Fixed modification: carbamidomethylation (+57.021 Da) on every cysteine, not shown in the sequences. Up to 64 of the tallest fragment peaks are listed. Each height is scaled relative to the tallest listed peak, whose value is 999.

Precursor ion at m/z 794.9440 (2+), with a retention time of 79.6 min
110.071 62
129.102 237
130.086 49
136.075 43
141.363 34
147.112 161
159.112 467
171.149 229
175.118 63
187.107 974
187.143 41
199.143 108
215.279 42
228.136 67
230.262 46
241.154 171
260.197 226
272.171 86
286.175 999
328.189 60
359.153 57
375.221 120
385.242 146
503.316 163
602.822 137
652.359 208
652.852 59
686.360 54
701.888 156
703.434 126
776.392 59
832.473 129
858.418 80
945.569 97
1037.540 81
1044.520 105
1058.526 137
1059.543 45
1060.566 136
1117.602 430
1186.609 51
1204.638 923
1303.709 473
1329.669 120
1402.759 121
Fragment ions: y(1)-H2O (129.102), y(1)-NH3 (130.086), y(1) (147.112), a(2) (159.112), internal VV-CO (171.149), b(2) (187.107), internal VV (199.143), y(2) (260.197), b(3) (286.175), internal VSGD (359.153), y(3) (375.221), b(4) (385.242), y(4) (503.316), y(11) 2+ (602.822), y(12) 2+ (652.359), y(13) 2+ (701.888), y(6) (703.434), y(7) (832.473), y(8) (945.569), y(10) (1117.602), y(11)-H2O (1186.609), y(11) (1204.638), y(12) (1303.709), b(13) (1329.669), y(13) (1402.759)
What it could be:
#1 SVVVSGDIESIKDLK, probability 99%
Theoretical neutral mass: 1587.8720 Da
Precursor mass error: +0.9 ppm
Bond coverage: 11 of 14
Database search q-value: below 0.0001
From protein: Transporter involved in surfactin self-resistance (BATR1942_00890, A0ABM5LTE9)
Protein positions: 226-240
Taxon: Bacillus atrophaeus

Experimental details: The analysed material came from Bacillus atrophaeus ATCC 9372. Experimental condition: strain: ATCC 9372; material: spores; extract: SDS-PAGE single band, trypsin digest. Enzymatic digestion was performed using trypsin. Data acquired on Q Exactive HF.